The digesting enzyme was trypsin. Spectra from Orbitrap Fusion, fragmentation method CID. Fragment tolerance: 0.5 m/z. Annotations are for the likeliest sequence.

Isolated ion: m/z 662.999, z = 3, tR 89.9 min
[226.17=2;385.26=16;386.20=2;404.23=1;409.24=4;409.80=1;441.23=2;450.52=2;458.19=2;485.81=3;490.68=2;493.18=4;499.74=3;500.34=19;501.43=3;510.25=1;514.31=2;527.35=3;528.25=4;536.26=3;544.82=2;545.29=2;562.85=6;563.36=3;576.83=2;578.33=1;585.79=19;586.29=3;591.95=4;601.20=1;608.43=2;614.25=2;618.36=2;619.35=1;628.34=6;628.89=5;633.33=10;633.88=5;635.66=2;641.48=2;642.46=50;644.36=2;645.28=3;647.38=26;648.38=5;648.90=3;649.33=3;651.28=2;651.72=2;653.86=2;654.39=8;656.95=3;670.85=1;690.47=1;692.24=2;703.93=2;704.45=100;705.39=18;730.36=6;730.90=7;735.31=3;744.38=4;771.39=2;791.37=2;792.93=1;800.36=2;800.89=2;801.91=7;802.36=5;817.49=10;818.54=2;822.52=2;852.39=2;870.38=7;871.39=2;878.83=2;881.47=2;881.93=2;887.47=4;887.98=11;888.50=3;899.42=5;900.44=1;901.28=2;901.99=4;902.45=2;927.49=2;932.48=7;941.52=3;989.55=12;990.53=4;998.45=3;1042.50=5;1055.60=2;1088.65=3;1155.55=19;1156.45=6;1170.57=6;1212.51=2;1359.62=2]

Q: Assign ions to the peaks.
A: 385.26: y(3); 500.34: y(4); 647.38: y(5); 704.45: y(6); 817.49: y(7); 409.24: y(7)²⁺; 932.48: y(8); 989.55: y(9); 1088.65: y(10); 544.82: y(10)²⁺; 899.42: b(9); 998.45: b(10); 499.74: b(10)²⁺; 528.25: b(11)²⁺; 1170.57: b(12); 585.79: b(12)²⁺; 642.46: b(13)²⁺; 744.38: b(15)²⁺; 801.91: b(16)²⁺; 633.33: b(13)-H2O²⁺; 386.20: y(3) isotope; 501.43: y(4) isotope; 705.39: y(6) isotope; 818.54: y(7) isotope; 900.44: b(9) isotope; 990.53: y(9) isotope

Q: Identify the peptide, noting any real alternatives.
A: KPPGLDGSM(ox)VGDIGFDPLR (very strong, 99%)

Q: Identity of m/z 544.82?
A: m/z: 544.82 | Ion: y(10)²⁺ | Description: the last 10 residues (VGDIGFDPLR), charge 2+

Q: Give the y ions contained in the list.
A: y3, y4, y5, y6, y7, y8, y9 and y10.